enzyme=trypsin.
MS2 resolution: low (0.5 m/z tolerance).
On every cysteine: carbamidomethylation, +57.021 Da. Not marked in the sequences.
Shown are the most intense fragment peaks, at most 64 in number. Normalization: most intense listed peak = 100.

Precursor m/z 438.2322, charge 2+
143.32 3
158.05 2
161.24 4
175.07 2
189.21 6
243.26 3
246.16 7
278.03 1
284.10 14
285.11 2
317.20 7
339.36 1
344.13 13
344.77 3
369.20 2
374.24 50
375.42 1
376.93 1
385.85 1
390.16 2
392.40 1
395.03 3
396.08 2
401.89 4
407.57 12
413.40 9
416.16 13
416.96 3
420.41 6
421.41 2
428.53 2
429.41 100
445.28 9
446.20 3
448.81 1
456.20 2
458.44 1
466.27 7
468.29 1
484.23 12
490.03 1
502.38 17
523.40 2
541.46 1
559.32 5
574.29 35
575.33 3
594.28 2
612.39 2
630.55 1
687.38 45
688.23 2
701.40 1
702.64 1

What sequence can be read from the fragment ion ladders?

The precursor ion (m/z 438.2322, charge 2+) has a neutral mass of 874.450 Da.

Reading from the C-terminal end, the y series starts at water plus a proton (19.018):
y1 175.07: +156.05 = R
y2 246.16: +71.09 = A
y3 317.20: +71.04 = A
y4 374.24: +57.04 = G
y5 445.28: +71.04 = A
y6 574.29: +129.01 = E
y7 687.38: +113.09 = L/I
From the last y ion to the intact peptide (MH+): 188.08 = maybe G + M, or S + T; order not shown

The b ladder begins at 1.007 (a proton) and is read from the N-terminus:
b2 189.21: +188.20 = maybe G + M, or S + T; order not shown
b 502.38: +313.17 = an unassigned stretch
b 559.32: +56.94 = G
Between the last b ion and the whole peptide (MH+ - H2O): 298.13 = an unassigned stretch

Sequence with mass gaps: [188.20 Da]LEAGAAR. Mass does not tell L from I, so L stands for either.

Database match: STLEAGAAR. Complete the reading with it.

188.20: ST, 188.080 by calculation
Calculated mass 874.451 Da; observed 874.450 Da.

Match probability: 99%
Annotated peaks: precursor-H2O²⁺ at 429.41; y4 at 374.24; y7 at 687.38; y6 at 574.29; b5 at 502.38; b3-H2O at 284.10; y7²⁺ at 344.13; b5-H2O at 484.23; y5 at 445.28; y3 at 317.20; y2 at 246.16; b2 at 189.21; b6 at 559.32; a2 at 161.24; y5 isotope at 446.20; y6 isotope at 575.33; b7-H2O at 612.39; y1 at 175.07; y7 isotope at 688.23; y4 isotope at 375.42